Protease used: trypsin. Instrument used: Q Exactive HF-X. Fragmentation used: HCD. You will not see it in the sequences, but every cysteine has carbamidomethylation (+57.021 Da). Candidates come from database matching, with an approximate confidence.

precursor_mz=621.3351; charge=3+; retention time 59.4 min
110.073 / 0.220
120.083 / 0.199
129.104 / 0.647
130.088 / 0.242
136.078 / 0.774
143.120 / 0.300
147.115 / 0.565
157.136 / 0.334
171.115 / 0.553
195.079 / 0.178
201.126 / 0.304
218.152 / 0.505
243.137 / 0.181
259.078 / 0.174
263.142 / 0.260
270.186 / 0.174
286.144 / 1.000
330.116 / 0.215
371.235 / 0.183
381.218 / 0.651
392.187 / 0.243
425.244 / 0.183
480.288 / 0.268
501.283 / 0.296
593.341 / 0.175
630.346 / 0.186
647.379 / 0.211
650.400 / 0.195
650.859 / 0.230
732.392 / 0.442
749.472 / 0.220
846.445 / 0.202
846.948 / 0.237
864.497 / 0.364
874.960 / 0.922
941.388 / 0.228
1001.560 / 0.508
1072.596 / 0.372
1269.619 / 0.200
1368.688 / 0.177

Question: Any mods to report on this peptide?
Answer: Negative.

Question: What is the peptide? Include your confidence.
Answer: IGDLYDLAHDVGIVYAK
How sure: 0.99
Runners-up: none in contention

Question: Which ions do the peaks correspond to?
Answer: H immonium (110.073), y1-H2O (129.104), y1-NH3 (130.088), Y immonium (136.078), a2 (143.120), y1 (147.115), b2 (171.115), y2-NH3 (201.126), y2 (218.152), int(VY) (263.142), int(VGI) (270.186), b3 (286.144), y3 (381.218), int(DLY) (392.187), y4 (480.288), y9++ (501.283), y11++ (593.341), y6 (650.400), y12++ (650.859), y13++ (732.392), y7 (749.472), y15++ (846.445), y15++ isotope (846.948), y8 (864.497), y16++ (874.960), y9 (1001.560), y10 (1072.596)

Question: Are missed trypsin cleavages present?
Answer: Count: 0.

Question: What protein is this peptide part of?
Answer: GW domain-containing protein (BTBSAS_20132, A0A2X0S6A5, Brochothrix thermosphacta), residues 463 to 479 (shared; other genes: 1).